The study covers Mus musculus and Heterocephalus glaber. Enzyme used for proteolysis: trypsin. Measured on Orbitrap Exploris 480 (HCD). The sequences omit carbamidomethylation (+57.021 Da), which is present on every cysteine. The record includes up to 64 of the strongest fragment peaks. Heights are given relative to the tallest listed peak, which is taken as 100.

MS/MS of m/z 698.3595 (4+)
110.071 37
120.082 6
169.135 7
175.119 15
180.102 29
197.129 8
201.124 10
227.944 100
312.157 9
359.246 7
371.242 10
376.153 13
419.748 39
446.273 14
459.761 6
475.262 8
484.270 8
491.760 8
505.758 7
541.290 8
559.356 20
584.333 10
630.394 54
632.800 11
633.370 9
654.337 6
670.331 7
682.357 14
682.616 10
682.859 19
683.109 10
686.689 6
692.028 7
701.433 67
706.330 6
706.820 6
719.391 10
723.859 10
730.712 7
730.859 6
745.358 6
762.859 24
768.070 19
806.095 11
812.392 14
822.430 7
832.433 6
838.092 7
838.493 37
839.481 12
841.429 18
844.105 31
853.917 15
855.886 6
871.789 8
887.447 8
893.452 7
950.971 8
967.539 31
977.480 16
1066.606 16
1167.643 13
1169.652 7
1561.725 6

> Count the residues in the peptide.
The peptide is 25 residues long.

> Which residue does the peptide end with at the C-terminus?
Arginine, R.

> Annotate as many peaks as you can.
110.071 [imm H]; 175.119 [y1]; 197.129 [b2-CH4SO]; 201.124 [int. VT]; 312.157 [b3-CH4SO]; 359.246 [y3]; 376.153 [b3]; 419.748 [y8²⁺]; 446.273 [y4]; 475.262 [y9-H2O²⁺]; 484.270 [y9²⁺]; 505.758 [b8²⁺]; 559.356 [y5]; 584.333 [y11²⁺]; 630.394 [y6]; 682.357 [precursor-CH4SO⁴⁺]; 692.028 [y19³⁺]; 701.433 [y7]; 719.391 [y14²⁺]; 762.859 [b13²⁺]; 768.070 [y21³⁺]; 812.392 [b14²⁺]; 832.433 [y16-H2O²⁺]; 838.493 [y8]; 841.429 [y16²⁺]; 844.105 [y23³⁺]; 853.917 [b15-H2O²⁺]; 950.971 [y18-NH3²⁺]; 967.539 [y9]; 1066.606 [y10]; 1167.643 [y11]

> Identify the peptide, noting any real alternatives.
LM(ox)DLLDRHVEDGNVTVQ(deam)HAALSALR (confident, 99%)

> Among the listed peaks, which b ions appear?
b3, b8, b13 and b14.

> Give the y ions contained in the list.
y1, y3, y4, y5, y6, y7, y8, y9, y10, y11, y14, y16, y19, y21 and y23.

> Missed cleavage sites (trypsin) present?
No cut occurred after R7, so the count is 1.

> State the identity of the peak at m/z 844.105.
The ion y23³⁺ gives the peak at m/z 844.105; it corresponds to the last 23 residues (DLLDRHVEDGNVTVQHAALSALR), charge 3+.